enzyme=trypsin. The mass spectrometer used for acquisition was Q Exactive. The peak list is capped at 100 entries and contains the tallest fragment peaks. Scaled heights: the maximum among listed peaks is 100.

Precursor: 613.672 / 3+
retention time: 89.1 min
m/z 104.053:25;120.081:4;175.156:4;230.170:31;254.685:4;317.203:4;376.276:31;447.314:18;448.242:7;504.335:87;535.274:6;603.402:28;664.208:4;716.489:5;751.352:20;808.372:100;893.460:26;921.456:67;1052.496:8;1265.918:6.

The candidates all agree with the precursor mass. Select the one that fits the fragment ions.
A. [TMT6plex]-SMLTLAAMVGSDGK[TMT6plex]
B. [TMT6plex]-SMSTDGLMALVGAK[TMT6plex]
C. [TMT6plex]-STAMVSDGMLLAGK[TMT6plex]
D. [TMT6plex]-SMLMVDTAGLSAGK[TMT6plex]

B, i.e. [TMT6plex]-SMSTDGLMALVGAK[TMT6plex].

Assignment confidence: high
Fragment assignments: 376.276 y1, 447.314 y2, 504.335 y3, 603.402 y4, 716.489 y5, 317.203 b1, 448.242 b2, 535.274 b3, 751.352 b5, 808.372 b6, 921.456 b7, 1052.496 b8, 893.460 a7, 104.053 imm(M), 230.170 whole tag